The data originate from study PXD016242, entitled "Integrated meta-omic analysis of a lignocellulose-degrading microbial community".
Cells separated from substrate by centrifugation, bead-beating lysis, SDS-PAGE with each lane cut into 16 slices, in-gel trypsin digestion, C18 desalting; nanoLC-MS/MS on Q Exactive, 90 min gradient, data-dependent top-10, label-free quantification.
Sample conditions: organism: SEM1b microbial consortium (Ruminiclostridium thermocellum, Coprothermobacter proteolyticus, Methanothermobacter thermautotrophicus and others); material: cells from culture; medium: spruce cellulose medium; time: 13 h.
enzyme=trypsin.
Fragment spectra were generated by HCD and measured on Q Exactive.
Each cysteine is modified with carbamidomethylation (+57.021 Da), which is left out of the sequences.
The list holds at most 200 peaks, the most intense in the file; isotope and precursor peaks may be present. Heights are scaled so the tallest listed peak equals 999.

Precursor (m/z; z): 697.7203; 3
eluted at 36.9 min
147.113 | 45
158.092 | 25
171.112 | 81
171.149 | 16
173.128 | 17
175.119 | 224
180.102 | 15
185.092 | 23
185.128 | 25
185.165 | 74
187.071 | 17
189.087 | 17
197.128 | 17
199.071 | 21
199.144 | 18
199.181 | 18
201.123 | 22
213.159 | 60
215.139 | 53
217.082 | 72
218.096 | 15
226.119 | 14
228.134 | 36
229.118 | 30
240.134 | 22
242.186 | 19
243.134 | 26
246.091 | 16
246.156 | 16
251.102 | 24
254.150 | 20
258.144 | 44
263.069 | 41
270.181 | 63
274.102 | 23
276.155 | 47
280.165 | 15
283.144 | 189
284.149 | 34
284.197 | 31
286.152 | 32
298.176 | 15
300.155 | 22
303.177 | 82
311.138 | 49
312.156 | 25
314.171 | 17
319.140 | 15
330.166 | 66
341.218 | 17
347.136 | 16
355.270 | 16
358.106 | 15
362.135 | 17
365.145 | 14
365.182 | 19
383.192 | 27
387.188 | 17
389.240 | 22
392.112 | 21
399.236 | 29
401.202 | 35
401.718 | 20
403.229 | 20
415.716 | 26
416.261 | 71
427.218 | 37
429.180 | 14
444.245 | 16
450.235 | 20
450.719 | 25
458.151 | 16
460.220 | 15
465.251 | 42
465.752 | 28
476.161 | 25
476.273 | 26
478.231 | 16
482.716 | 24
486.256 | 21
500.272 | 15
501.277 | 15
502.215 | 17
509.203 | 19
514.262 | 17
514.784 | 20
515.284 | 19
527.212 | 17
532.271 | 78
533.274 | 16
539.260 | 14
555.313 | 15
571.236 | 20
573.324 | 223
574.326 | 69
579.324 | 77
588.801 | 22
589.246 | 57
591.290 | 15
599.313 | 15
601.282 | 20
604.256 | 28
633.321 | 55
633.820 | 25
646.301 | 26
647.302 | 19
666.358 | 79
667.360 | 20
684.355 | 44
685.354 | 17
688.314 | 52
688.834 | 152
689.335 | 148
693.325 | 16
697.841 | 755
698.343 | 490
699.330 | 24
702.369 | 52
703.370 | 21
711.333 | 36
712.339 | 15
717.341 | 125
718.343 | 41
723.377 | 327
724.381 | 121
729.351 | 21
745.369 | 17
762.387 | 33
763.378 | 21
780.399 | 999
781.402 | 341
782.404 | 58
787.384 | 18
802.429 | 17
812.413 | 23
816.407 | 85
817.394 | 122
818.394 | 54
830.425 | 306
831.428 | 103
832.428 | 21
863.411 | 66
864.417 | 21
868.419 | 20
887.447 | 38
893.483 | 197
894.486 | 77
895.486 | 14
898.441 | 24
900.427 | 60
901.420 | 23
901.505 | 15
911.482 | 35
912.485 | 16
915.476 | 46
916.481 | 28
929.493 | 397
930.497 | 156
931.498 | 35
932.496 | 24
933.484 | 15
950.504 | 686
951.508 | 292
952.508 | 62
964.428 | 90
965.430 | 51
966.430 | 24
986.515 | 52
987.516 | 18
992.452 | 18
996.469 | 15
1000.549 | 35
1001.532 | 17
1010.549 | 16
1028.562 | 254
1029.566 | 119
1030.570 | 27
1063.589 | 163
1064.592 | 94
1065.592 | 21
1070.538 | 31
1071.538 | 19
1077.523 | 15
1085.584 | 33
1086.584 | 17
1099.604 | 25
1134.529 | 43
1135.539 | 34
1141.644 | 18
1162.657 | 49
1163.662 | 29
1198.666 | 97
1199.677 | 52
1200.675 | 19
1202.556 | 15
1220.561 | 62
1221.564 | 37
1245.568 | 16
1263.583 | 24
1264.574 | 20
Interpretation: IKSDSDALVVIGIGGSYLGAR
P(correct): 99%
Mods: none
Calculated monoisotopic mass: 2090.1372 Da
Bonds covered: 17 of 20
Protein: Glucose-6-phosphate isomerase (pgi, A3DBX9)
Measured neutral mass: 2090.139 Da
Interpreted peaks:
780.399: y8
950.504: y10
929.493: b9
781.402: y8 13C
723.377: y7
830.425: b8
951.508: y10 13C
1028.562: b10
175.119: y1
573.324: y12-NH3(2+)
893.483: y9
1063.589: y11
930.497: b9 13C
717.341: b7
724.381: y7 13C
1029.566: b10 13C
831.428: b8 13C
1198.666: b12
1064.592: y11 13C
303.177: y3
171.112: IG internal
666.358: y6
579.324: y5
894.486: y9 13C
185.165: LV-CO internal
416.261: y4
270.181: VIG internal
952.508: y10 13C2
213.159: LV internal
782.404: y8 13C2
1199.677: b12 13C
1162.657: y12
465.251: b9(2+)
718.343: b7 13C
427.218: b4-NH3
228.134: GIG internal
911.482: b9-H2O
931.498: b9 13C2
762.387: y8-H2O
286.152: y3-NH3
284.197: ALV internal
1163.662: y12 13C
399.236: y4-NH3
465.752: b9(2+) 13C
1030.570: b10 13C2
646.301: b6
415.716: b8(2+)
185.128: AL internal
158.092: y1-NH3
251.102: SY internal
932.496: b9 13C3
699.330: b7-H2O
274.102: SDA internal
812.413: b8-H2O
300.155: DAL internal
832.428: b8 13C2
1065.592: y11 13C2
763.378: y8-NH3
667.360: y6 13C
514.784: b10(2+)
647.302: b6 13C
515.284: b10(2+) 13C
242.186: b2
1200.675: b12 13C2
1141.644: b11
199.144: VV internal
187.071: DA internal
387.188: SDAL internal
341.218: IGIG internal
802.429: a8
1010.549: b10-H2O
246.156: y2
171.149: VV-CO internal
444.245: b4
912.485: b9-H2O 13C
933.484: y10-NH3
895.486: y9 13C2
365.145: GGSY internal